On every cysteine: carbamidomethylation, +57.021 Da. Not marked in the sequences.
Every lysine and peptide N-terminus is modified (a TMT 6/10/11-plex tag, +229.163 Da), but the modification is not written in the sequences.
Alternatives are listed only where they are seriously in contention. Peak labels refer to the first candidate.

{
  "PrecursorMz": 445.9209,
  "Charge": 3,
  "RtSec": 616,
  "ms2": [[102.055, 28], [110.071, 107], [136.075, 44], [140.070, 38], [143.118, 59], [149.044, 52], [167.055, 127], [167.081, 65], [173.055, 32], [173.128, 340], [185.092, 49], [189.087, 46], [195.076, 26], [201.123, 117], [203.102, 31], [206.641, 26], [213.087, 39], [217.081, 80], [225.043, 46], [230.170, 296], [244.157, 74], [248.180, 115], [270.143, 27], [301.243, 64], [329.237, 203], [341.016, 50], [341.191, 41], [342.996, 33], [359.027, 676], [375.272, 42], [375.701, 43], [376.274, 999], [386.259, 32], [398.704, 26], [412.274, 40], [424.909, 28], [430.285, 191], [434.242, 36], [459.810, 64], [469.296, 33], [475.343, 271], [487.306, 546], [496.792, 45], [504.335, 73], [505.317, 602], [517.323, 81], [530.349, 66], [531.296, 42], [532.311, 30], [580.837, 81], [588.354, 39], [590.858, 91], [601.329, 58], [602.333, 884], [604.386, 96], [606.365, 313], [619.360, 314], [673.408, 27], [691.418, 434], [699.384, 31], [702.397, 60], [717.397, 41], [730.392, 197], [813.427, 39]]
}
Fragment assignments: y1 = 376.274 | b4 = 602.333 | y2 = 505.317 | b3 = 487.306 | y3 = 606.365 | cleaved tag = 230.170 | b1 = 329.237 | b5 = 730.392 | b2 = 430.285 | y2-18^2 = 244.157 | a1 = 301.243 | a5 = 702.397 | y4-17 = 717.397 | b2-18 = 412.274 | b6-18 = 813.427 | y3-18 = 588.354 | b3-18 = 469.296 | internal-GD = 173.055 | immonium E = 102.055
Peptide matches:
1) VTGDQTEK [0.99]
Modifications: only the fixed ones
Molecular formula: C51[13C]8H100N12[15N]2O20
Precursor error: -2.9 ppm
Cleavages seen: 7 of 7
Source protein: serine--tRNA ligase (CTHT_0028030, G0S7G2)
Position in protein: 216-223
Protein's organism: Chaetomium thermophilum
Measured neutral mass: 1334.741 Da
Order taken from the database: none

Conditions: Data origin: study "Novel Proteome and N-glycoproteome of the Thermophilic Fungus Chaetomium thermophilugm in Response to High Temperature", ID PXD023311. Species sampled: Thermochaetoides thermophila. Recorded for this sample: strain: CGMCC 3.17990; material: mycelium; medium: CCM medium; time: 3 days growth; temperature: 30, 50 and 55 °C mixed in one TMT set; fraction: 6. The protease here was trypsin. The spectra come from Q Exactive Plus, and fragmentation was by HCD.